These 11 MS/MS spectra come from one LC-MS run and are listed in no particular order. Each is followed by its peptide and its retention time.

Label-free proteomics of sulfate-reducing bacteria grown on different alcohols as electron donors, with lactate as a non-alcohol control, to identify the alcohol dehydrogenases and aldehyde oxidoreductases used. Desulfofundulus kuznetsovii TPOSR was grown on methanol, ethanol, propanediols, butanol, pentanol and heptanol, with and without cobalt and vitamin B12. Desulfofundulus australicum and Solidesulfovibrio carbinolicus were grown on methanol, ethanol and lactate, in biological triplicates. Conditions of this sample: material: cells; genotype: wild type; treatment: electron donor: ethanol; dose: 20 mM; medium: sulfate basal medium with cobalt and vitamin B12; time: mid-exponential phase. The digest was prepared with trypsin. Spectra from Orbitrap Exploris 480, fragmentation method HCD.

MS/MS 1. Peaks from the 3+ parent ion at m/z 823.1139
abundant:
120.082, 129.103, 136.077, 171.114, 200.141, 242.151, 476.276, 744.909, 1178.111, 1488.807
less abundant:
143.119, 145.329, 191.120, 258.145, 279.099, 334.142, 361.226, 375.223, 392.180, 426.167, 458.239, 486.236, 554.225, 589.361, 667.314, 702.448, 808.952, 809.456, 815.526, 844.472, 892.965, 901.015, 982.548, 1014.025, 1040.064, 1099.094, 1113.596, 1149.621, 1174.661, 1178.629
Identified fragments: 375.223 y3 | 476.276 y4 | 589.361 y5 | 702.448 y6 | 815.526 y7 | 1488.807 y13 | 744.909 y13++ | 808.952 y14++ | 844.472 y15++ | 901.015 y16++ | 982.548 y17++ | 1040.064 y18++ | 1113.596 y19++ | 171.114 b2 | 242.151 b3 | 667.314 b6 | 129.103 y1-H2O | 258.145 y2-H2O | 486.236 b5-H2O | 143.119 a2 | 200.141 AK internal | 279.099 DY internal | 334.142 AFD internal | 426.167 FDY internal | 120.082 immonium F | 136.077 immonium Y
What it could be:
#1 IGAFDYIAKPFANDELLLTVEK (secure)
tR = 42.9 min

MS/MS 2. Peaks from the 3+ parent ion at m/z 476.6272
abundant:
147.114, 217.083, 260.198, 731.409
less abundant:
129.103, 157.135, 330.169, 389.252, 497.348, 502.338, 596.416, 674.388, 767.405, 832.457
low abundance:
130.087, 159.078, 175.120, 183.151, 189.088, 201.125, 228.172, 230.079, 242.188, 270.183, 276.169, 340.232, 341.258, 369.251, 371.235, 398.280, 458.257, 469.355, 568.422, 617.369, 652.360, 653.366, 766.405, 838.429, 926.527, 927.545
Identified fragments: 175.120 y1 | 276.169 y2 | 389.252 y3 | 502.338 y4 | 617.369 y5 | 674.388 y6 | 731.409 y7 | 832.457 y8 | 228.172 b2 | 341.258 b3 | 398.280 b4 | 497.348 b5 | 596.416 b6 | 340.232 b7-H2O++ | 469.355 a5 | 568.422 a6 | 230.079 GGD internal | 270.183 VLG internal | 369.251 VLGV internal
What it could be:
#1 KVLGVVTGGDLLTR (secure)
tR = 24.7 min

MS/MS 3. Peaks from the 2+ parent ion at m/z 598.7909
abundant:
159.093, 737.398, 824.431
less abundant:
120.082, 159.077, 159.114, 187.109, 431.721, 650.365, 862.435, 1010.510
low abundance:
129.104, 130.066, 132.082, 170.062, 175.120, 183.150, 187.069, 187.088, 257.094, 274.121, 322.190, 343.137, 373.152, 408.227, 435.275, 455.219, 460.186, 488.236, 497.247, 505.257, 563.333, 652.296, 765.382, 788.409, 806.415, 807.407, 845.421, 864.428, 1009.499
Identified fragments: 175.120 y1 | 322.190 y2 | 435.275 y3 | 563.333 y4 | 650.365 y5 | 737.398 y6 | 824.431 y7 | 1010.510 y8 | 187.069 b2 | 373.152 b3 | 460.186 b4 | 806.415 y7-H2O | 807.407 y7-NH3 | 497.247 y8-NH3++ | 159.077 a2 | 274.121 WS internal | 120.082 immonium F | 159.093 immonium W
What it could be:
#1 DAWSSSQLFR (secure)
Another precursor seems to contribute: SVFPIEDFNK, charge 2, m/z 598.31; its peaks: 187.109 b2 | 408.227 y3 | 652.296 y5 | 765.382 y6 | 862.435 y7 | 1009.499 y8
tR = 30.5 min

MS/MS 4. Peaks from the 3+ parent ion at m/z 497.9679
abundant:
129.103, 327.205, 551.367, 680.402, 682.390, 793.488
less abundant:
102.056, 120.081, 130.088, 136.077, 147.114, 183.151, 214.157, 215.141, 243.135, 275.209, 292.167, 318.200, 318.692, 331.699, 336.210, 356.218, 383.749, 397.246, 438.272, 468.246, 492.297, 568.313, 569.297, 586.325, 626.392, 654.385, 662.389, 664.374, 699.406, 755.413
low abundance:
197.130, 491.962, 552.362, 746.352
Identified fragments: 147.114 y1 | 275.209 y2 | 438.272 y3 | 680.402 y5 | 793.488 y6 | 397.246 y6++ | 586.325 b5 | 699.406 b6 | 129.103 y1-H2O | 130.088 y1-NH3 | 662.389 y5-H2O | 331.699 y5-H2O++ | 468.246 b4-NH3 | 568.313 b5-H2O | 569.297 b5-NH3 | 214.157 a2 | 491.962 parent-H2O+++ | 492.297 parent-NH3+++ | 197.130 TI-H2O internal | 215.141 TI internal | 243.135 IE internal | 292.167 YK internal | 356.218 IIE internal | 102.056 immonium E | 136.077 immonium Y
What it could be:
#1 QLKDTIIEIYKK (secure)
tR = 22.7 min

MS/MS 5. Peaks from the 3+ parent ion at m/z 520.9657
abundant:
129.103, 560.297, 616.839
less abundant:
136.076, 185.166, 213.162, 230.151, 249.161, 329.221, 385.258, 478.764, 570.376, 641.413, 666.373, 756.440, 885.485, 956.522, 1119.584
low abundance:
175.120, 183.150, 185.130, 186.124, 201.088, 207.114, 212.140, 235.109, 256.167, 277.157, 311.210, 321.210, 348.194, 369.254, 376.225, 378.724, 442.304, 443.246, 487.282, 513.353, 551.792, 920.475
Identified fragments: 175.120 y1 | 385.258 y3 | 513.353 y4 | 570.376 y5 | 641.413 y6 | 321.210 y6++ | 756.440 y7 | 378.724 y7++ | 885.485 y8 | 443.246 y8++ | 956.522 y9 | 478.764 y9++ | 1119.584 y10 | 560.297 y10++ | 616.839 y11++ | 666.373 y12++ | 487.282 y13+++ | 230.151 b2 | 329.221 b3 | 442.304 b4 | 920.475 b8 | 212.140 b2-H2O | 311.210 b3-H2O | 185.166 VL-CO internal | 186.124 GK internal | 201.088 AE internal | 207.114 YA-CO internal | 213.162 VL internal | 235.109 YA internal | 249.161 LY-CO internal | 277.157 LY internal | 348.194 LYA internal | 376.225 VLY internal | 136.076 immonium Y
What it could be:
#1 TKVLYAEDAGKPLR (secure)
tR = 12.9 min

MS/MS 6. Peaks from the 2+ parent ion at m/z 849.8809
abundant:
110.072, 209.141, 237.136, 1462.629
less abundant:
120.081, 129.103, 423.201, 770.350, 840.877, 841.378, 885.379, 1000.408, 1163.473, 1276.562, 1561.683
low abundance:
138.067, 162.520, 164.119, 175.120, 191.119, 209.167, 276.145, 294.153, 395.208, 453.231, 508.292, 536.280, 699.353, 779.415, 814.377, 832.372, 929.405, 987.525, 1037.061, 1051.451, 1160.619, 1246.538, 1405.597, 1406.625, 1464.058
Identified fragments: 175.120 y1 | 453.231 y3 | 770.350 y6 | 885.379 y7 | 1000.408 y8 | 1163.473 y9 | 1276.562 y10 | 1405.597 y11 | 1462.629 y12 | 1561.683 y13 | 237.136 b2 | 294.153 b3 | 423.201 b4 | 536.280 b5 | 699.353 b6 | 814.377 b7 | 929.405 b8 | 1246.538 b11 | 276.145 b3-H2O | 209.141 a2 | 395.208 a4 | 508.292 a5 | 840.877 parent-H2O++ | 841.378 parent-NH3++ | 110.072 immonium H | 120.081 immonium F
What it could be:
#1 HVGELYDDTSEFMR (secure)
tR = 26.2 min

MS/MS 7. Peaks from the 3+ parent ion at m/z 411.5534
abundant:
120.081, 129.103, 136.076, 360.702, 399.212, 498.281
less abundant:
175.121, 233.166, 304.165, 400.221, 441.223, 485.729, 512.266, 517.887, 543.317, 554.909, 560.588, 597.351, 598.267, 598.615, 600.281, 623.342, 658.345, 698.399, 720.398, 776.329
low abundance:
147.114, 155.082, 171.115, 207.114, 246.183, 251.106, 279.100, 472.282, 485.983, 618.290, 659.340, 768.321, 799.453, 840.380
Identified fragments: 175.121 y1 | 399.212 y3 | 498.281 y4 | 597.351 y5 | 698.399 y6 | 799.453 y7 | 618.290 b6-H2O | 136.076 immonium Y
What it could be:
#1 QAAYTTVVSHR (secure)
tR = 10.9 min

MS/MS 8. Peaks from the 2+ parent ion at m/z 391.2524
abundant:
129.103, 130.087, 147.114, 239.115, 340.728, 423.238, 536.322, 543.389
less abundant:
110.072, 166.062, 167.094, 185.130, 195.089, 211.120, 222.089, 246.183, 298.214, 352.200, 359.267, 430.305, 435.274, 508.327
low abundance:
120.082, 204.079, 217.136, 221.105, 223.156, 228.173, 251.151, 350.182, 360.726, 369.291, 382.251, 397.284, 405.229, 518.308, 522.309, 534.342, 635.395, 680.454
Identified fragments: 147.114 y1 | 246.183 y2 | 359.267 y3 | 430.305 y4 | 543.389 y5 | 680.454 y6 | 340.728 y6++ | 239.115 b2 | 352.200 b3 | 423.238 b4 | 536.322 b5 | 635.395 b6 | 129.103 y1-H2O | 130.087 y1-NH3 | 228.173 y2-H2O | 221.105 b2-H2O | 405.229 b4-H2O | 518.308 b5-H2O | 211.120 a2 | 508.327 a5 | 382.251 parent-H2O++ | 185.130 IA internal | 223.156 HI-CO internal | 251.151 HI internal | 298.214 IAL internal | 397.284 IALV internal | 435.274 HIAL internal | 110.072 immonium H
What it could be:
#1 THIALVK (secure)
tR = 9.7 min

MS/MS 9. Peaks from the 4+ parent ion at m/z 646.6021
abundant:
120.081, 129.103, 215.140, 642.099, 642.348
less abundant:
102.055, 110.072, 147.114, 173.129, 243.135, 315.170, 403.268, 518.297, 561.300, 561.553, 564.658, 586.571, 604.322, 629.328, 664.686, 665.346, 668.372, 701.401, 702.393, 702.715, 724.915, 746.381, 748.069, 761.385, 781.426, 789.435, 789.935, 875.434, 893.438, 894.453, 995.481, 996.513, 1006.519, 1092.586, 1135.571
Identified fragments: 147.114 y1 | 403.268 y3 | 518.297 y4 | 761.385 y6 | 995.481 y8 | 604.322 y10++ | 668.372 y11++ | 724.915 y12++ | 789.435 y13++ | 664.686 y17+++ | 748.069 y19+++ | 561.300 y19++++ | 243.135 b2 | 893.438 b8 | 1006.519 b9 | 1135.571 b10 | 129.103 y1-H2O | 629.328 y5-NH3 | 315.170 y5-NH3++ | 746.381 b7-H2O | 875.434 b8-H2O | 102.055 a1 | 215.140 a2 | 642.099 parent-H2O++++ | 642.348 parent-NH3++++ | 110.072 immonium H | 120.081 immonium F | 561.553 y19++++ isotope | 789.935 y13++ isotope
What it could be:
#1 ELVHLGDELELKVLSFDQDKQK (secure)
tR = 34.1 min

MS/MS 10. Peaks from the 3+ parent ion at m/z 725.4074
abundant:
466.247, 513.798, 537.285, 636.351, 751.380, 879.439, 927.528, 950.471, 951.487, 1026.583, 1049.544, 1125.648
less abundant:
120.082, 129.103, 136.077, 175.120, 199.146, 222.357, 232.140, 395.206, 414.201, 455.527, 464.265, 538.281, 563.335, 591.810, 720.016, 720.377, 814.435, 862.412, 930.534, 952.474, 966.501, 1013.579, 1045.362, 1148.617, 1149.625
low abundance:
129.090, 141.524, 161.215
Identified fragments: 175.120 y1 | 232.140 y2 | 395.206 y3 | 466.247 y4 | 537.285 y5 | 636.351 y6 | 751.380 y7 | 879.439 y8 | 950.471 y9 | 1049.544 y10 | 1148.617 y11 | 814.435 b8 | 927.528 b9 | 464.265 b9++ | 1026.583 b10 | 513.798 b10++ | 1125.648 b11 | 563.335 b11++ | 862.412 y8-NH3 | 199.146 VV internal | 414.201 VAQD internal | 136.077 immonium Y | 1149.625 y11 isotope
What it could be:
#1 LLDKGASELVVVAQDVAAYGR (secure)
tR = 40.0 min

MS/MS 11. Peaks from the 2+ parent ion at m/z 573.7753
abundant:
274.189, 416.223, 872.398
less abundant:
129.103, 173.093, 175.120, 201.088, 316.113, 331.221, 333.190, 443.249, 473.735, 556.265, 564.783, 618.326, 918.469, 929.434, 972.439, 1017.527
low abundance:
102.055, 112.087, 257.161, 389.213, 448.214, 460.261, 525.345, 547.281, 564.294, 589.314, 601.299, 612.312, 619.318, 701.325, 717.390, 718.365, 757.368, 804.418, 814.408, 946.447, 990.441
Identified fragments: 175.120 y1 | 331.221 y2 | 460.261 y3 | 589.314 y4 | 416.223 y6++ | 946.447 y7 | 473.735 y7++ | 201.088 b2 | 316.113 b3 | 972.439 b8 | 701.325 y5-NH3 | 814.408 y6-NH3 | 929.434 y7-NH3 | 173.093 a2 | 102.055 immonium E | 112.087 immonium R-NH3
What it could be:
#1 AEDLEEERR (secure)
tR = 7.2 min